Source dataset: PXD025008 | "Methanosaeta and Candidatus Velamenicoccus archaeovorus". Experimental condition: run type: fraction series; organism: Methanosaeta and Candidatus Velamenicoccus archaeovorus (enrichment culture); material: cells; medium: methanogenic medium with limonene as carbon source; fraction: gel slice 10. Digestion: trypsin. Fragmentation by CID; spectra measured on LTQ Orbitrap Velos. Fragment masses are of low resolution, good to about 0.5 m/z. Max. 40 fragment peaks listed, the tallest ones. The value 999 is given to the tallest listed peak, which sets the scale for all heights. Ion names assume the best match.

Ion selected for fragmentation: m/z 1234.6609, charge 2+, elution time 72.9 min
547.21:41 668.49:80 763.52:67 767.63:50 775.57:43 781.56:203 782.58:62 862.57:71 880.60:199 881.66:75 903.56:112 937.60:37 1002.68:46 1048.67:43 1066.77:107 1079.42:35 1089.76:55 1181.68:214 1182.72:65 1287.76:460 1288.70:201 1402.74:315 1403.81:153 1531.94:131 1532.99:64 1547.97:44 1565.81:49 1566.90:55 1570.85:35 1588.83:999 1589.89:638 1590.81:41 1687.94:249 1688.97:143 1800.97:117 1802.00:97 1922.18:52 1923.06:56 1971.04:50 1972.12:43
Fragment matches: {"775.57": "y7", "903.56": "y8 +Q", "1002.68": "y9 +V", "1089.76": "y10 +S", "1287.76": "y12 +PT", "1402.74": "y13 +D", "1531.94": "y14 +E", "1588.83": "y15 +G", "1687.94": "y16 +V", "1800.97": "y17 +L", "1971.04": "y19 +GL", "1079.42": "y21++ +AD", "668.49": "b7", "781.56": "b8 +L", "880.60": "b9 +V", "937.60": "b10 +G", "1066.77": "b11 +E", "1181.68": "b12 +D", "1565.81": "b16", "1922.18": "b19 +QEV", "1570.85": "y15-H2O", "763.52": "b8-H2O", "862.57": "b9-H2O", "1048.67": "b11-H2O", "1547.97": "b16-H2O", "782.58": "b8 isotope", "881.66": "b9 isotope", "1182.72": "b12 isotope", "1288.70": "y12 isotope", "1403.81": "y13 isotope", "1532.99": "y14 isotope", "1566.90": "b16 isotope", "1589.89": "y15 isotope", "1688.97": "y16 isotope", "1802.00": "y17 isotope", "1923.06": "b19 isotope", "1972.12": "y19 isotope"}
Hits: {"VLVADGLLVGEDPTSVQEVTDLAK": "99%"}
PTMs: none; Monoisotopic mass: 2467.3058 Da; Precursor error: +0.6 ppm; Explained intensity: 98%; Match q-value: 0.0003; Precursor neutral mass: 2467.307 Da; Order not fixed by the main ion series: V1-V3, A4-D5, G6-L7, P13-T14, E18-V19, T20-K24